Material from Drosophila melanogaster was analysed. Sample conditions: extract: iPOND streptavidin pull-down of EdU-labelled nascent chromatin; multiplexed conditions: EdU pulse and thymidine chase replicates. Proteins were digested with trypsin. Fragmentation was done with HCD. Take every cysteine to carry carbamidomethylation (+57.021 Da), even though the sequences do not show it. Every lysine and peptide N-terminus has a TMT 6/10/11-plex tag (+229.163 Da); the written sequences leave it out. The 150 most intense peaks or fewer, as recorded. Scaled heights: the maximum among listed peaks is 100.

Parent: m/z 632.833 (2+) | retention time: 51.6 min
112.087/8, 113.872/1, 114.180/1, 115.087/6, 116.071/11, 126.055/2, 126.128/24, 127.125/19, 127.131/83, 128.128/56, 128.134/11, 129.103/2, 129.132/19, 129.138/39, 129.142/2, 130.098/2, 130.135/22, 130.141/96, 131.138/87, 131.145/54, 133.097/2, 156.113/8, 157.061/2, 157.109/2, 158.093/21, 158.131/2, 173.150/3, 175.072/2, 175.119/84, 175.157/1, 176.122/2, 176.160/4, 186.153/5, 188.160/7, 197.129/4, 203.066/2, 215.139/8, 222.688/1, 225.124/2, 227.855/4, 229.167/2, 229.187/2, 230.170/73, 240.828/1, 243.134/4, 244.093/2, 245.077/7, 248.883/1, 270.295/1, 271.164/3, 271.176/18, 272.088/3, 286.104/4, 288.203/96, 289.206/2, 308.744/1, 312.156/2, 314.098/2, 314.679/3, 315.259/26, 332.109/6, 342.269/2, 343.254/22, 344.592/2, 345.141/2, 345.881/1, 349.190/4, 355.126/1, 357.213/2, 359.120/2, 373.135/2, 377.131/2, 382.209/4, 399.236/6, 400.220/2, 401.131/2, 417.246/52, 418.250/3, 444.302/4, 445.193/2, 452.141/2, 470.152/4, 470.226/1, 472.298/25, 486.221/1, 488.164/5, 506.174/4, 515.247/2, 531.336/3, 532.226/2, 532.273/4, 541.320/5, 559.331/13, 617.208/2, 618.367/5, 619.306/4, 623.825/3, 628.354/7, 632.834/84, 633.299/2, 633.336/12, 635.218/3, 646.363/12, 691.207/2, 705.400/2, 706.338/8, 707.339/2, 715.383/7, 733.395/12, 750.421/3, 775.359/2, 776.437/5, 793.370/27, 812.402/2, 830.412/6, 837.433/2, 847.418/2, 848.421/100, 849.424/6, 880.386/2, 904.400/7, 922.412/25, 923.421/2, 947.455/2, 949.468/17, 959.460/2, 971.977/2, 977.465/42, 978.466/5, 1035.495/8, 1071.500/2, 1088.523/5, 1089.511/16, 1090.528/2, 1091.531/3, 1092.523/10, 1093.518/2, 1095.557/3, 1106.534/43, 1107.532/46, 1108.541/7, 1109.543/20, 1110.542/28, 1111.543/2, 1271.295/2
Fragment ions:
| m/z | ion |
|---|---|
| 112.087 | R-NH3 immonium |
| 126.128 | tag reporter |
| 127.125 | tag reporter |
| 127.131 | tag reporter |
| 128.128 | tag reporter |
| 128.134 | tag reporter |
| 129.132 | tag reporter |
| 129.138 | tag reporter |
| 129.142 | tag reporter |
| 130.135 | tag reporter |
| 130.141 | tag reporter |
| 131.138 | tag reporter |
| 131.145 | tag reporter |
| 157.061 | internal SS-H2O |
| 157.109 | y(1)-H2O |
| 158.093 | y(1)-NH3 |
| 175.072 | internal SS |
| 175.119 | y(1) |
| 176.122 | y(1) isotope |
| 203.066 | internal SD |
| 215.139 | internal EI-CO |
| 225.124 | internal EI-H2O |
| 230.170 | whole tag |
| 243.134 | internal EI |
| 245.077 | internal DE |
| 271.176 | y(2)-NH3 |
| 288.203 | y(2) |
| 289.206 | y(2) isotope |
| 314.098 | internal SDE-H2O |
| 315.259 | a(1) |
| 332.109 | internal SDE |
| 343.254 | b(1) |
| 377.131 | internal SSSD |
| 399.236 | y(3)-H2O |
| 400.220 | y(3)-NH3 |
| 417.246 | y(3) |
| 418.250 | y(3) isotope |
| 444.302 | a(2) |
| 445.193 | internal SDEI |
| 472.298 | b(2) |
| 515.247 | y(4)-NH3 |
| 531.336 | a(3) |
| 532.273 | y(4) |
| 541.320 | b(3)-H2O |
| 559.331 | b(3) |
| 618.367 | a(4) |
| 619.306 | y(5) |
| 623.825 | p-H2O++ |
| 628.354 | b(4)-H2O |
| 632.834 | p++ |
| 633.336 | p++ isotope |
| 646.363 | b(4) |
| 705.400 | a(5) |
| 706.338 | y(6) |
| 707.339 | y(6) isotope |
| 715.383 | b(5)-H2O |
| 733.395 | b(5) |
| 775.359 | y(7)-H2O |
| 793.370 | y(7) |
| 830.412 | b(6)-H2O |
| 848.421 | b(6) |
| 849.424 | b(6) isotope |
| 904.400 | y(8)-H2O |
| 922.412 | y(8) |
| 923.421 | y(8) isotope |
| 949.468 | a(7) |
| 959.460 | b(7)-H2O |
| 977.465 | b(7) |
| 978.466 | b(7) isotope |
Sequence: IESSSDEIR (99%)
Calculated mass: 1263.6510 Da | Share of listed intensity explained: 80% | Organism: Drosophila melanogaster | Neutral mass: 1263.651 Da | Order taken from the database: none